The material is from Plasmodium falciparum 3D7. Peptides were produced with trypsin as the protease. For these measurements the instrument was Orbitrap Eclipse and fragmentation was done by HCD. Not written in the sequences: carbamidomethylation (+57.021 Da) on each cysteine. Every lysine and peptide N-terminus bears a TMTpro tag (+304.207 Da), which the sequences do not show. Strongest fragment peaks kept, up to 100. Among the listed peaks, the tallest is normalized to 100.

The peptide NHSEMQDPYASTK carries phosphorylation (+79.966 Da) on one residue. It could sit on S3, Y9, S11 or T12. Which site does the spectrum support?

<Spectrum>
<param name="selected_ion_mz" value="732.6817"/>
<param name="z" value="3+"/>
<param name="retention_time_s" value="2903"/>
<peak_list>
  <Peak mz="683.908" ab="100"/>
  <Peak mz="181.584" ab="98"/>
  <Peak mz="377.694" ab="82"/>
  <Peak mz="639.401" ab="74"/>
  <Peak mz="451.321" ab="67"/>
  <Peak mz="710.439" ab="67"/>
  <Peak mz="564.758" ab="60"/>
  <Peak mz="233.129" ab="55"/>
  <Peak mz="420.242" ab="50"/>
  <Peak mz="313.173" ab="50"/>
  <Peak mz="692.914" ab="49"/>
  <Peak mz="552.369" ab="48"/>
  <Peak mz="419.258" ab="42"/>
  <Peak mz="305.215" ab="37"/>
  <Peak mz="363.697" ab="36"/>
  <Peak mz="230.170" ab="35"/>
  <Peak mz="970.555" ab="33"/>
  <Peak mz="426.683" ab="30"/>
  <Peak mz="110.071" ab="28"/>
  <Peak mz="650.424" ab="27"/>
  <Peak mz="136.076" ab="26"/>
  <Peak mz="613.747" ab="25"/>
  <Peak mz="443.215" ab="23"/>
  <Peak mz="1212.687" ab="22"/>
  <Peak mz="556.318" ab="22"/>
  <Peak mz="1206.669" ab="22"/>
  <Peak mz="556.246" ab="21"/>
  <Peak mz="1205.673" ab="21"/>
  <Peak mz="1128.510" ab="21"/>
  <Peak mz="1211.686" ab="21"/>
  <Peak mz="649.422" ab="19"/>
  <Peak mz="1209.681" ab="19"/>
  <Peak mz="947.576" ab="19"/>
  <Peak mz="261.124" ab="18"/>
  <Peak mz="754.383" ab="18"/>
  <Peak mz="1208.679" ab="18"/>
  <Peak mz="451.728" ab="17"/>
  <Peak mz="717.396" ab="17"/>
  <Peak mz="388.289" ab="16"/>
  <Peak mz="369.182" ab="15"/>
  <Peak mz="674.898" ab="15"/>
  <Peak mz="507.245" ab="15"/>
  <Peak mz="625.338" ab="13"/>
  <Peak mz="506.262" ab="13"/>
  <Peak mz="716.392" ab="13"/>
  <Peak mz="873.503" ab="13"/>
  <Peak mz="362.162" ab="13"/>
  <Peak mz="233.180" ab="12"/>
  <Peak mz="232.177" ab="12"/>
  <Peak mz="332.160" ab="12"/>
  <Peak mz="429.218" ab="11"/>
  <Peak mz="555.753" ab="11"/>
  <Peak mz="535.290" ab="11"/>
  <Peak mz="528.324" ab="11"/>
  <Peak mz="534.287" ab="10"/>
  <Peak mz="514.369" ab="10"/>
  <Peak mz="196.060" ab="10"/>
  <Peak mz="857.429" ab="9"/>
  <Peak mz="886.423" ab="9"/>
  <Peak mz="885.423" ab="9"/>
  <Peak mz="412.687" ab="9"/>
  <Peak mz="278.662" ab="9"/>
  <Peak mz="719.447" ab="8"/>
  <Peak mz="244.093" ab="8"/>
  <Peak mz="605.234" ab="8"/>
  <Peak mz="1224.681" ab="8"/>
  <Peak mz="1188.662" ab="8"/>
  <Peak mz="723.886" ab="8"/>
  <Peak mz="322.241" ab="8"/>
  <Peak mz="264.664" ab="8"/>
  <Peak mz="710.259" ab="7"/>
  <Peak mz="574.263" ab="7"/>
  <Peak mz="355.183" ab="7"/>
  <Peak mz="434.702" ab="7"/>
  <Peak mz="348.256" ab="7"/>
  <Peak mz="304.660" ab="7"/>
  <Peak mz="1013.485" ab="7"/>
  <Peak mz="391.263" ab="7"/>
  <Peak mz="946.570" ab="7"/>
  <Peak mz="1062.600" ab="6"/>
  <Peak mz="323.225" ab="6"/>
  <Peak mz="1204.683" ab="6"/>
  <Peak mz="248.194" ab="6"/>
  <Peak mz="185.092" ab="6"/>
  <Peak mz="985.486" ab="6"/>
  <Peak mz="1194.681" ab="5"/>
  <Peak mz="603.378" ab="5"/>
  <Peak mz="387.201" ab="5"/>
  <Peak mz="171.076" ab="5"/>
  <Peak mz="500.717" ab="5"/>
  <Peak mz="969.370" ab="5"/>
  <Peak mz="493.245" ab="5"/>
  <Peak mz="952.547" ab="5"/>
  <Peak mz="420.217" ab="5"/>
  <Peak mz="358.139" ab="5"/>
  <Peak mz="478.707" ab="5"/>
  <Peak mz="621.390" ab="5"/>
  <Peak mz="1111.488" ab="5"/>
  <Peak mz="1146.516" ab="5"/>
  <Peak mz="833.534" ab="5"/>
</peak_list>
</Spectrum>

Judged by b4(2+) at 426.683, b7(2+) at 613.747 and y6 at 970.555, the fit is to S3 and not to Y9. S3, not S11, is consistent with y3 at 639.401, y4 at 710.439 and y6 at 970.555. Supporting ion data: y2 at 552.369, y3 at 639.401 and y4 at 710.439. Fit: S3, not T12. The answer is S3, corresponding to NHS(ph)EMQDPYASTK.

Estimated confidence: 99%
Assigned peaks:
377.694,b4-98(2+)
639.401,y3
451.321,y1
710.439,y4
564.758,b7-98(2+)
233.129,internal PY-28
313.173,b3-98(2+)
552.369,y2
419.258,b1
305.215,intact tag
970.555,y6
426.683,b4(2+)
110.071,immonium H
136.076,immonium Y
613.747,b7(2+)
443.215,b5-98(2+)
556.318,b2
1128.510,b7-98
261.124,internal PY
754.383,b4-98
507.245,b6-98(2+)
625.338,b3-98
873.503,y5
362.162,b3(2+)
332.160,internal PYA
528.324,a2
534.287,y7-18(2+)
886.423,b5-98 13C
885.423,b5-98
278.662,b2(2+)
244.093,internal QD
605.234,b7-17(2+)
1013.485,b6-98
391.263,a1
952.547,y6-18
621.390,y3-18